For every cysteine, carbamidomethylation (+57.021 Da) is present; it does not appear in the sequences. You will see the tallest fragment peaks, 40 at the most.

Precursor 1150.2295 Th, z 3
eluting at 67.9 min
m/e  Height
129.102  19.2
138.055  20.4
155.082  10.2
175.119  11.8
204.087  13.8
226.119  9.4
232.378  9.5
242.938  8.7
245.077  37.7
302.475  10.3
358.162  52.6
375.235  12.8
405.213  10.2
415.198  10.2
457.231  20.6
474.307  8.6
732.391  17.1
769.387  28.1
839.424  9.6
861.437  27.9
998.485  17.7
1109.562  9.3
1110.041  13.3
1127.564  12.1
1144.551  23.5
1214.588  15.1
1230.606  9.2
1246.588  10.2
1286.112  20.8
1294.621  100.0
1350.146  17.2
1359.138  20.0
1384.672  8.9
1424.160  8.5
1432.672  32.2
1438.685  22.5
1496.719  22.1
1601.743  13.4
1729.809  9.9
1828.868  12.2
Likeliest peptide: DELVKFEPGQSYAGVVQYSHSQMQEHVSLR
Probability: 99%
Formula: C151H230N42O49S; Monoisotopic mass: 3447.6518 Da; Error: +4.3 ppm; Cleavages seen: 16 of 29; Protein: Collagen alpha-1(VI) chain (COL6A1, P12109); Protein positions: 648-677; Species: Homo sapiens; Precursor neutral mass: 3447.667 Da
Peak labels:
ion	m/z
PG internal	155.082
y1	175.119
b2	245.077
b3	358.162
y3	375.235
KFE internal	405.213
b4	457.231
y4	474.307
b6	732.391
b7	861.437
b9-17	998.485
y9-18	1109.562
y19^2	1110.041
y9	1127.564
parent-17^3	1144.551
y10	1214.588
b11	1230.606
y23-17^2	1286.112
y23^2	1294.621
y24-18^2	1350.146
y24^2	1359.138
y25-17^2	1424.160
y25^2	1432.672
y12	1438.685
y26^2	1496.719
y13	1601.743
y14	1729.809
y15	1828.868

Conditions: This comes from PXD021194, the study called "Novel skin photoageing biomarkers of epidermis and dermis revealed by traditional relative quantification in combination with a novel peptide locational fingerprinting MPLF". Taxon: Homo sapiens. Digestion enzyme: trypsin. MS/MS acquired on Q Exactive.